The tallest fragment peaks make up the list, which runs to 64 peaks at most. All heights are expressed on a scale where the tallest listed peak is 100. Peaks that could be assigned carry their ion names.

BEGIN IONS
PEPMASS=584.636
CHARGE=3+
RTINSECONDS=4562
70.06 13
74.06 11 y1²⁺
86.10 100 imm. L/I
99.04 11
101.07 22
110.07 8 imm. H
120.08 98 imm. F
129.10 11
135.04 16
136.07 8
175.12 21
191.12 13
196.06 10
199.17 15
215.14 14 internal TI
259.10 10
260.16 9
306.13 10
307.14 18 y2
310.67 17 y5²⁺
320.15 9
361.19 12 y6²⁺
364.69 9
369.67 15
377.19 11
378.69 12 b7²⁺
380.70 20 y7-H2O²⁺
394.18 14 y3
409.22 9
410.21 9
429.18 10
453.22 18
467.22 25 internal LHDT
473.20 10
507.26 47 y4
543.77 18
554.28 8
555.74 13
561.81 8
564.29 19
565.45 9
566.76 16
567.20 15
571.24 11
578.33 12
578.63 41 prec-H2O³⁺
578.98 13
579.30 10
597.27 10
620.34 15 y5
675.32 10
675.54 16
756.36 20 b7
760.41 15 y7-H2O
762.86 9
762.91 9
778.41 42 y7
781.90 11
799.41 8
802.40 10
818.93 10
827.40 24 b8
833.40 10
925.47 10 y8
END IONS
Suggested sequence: ALHDTFAAFGTILSC[Carbamidomethyl]K
Probability correct: 0.99
PTMs: carbamidomethylation on C15; Molecular formula: C79H122N20O23S; Matched intensity: 52%; Source protein: Polyadenylate-binding protein (L484_002728, W9QI86); Location: 127-142; Measured neutral mass: 1750.886 Da; Residues the ladder does not order: A1-A7

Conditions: The sample was taken from Morus alba. The digest was prepared with trypsin. The spectra come from 6550 iFunnel Q-TOF LC/MS, and fragmentation was by CID.